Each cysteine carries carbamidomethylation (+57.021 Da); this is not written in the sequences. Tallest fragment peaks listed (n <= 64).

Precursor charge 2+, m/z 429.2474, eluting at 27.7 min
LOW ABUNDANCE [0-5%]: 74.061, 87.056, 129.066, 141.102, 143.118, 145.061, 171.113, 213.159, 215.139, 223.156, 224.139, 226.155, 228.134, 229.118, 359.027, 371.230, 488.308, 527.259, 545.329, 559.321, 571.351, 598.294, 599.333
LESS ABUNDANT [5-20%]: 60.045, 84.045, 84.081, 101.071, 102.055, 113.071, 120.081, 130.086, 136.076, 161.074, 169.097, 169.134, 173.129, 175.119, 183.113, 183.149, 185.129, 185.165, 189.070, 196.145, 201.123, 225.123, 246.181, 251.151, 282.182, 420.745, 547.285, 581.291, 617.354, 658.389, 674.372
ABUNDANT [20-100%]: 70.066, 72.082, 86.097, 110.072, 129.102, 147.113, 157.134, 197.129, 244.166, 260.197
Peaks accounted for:
84.045  E-H2O immonium
84.081  K-NH3 immonium
86.097  L/I immonium
102.055  E immonium
110.072  H immonium
120.081  F immonium
129.102  y1-H2O
130.086  y1-NH3
147.113  y1
223.156  a2
251.151  b2
260.197  y2
527.259  b4
598.294  b5
Top candidate: HLEFAIK 95%
Chemical formula: C41H64N10O10 | Calculated mass: 856.4807 Da | Precursor error: -0.5 ppm | Share of listed intensity explained: 40% | Measured neutral mass: 856.480 Da

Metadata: Cleavage enzyme: trypsin. The data were collected using HCD fragmentation.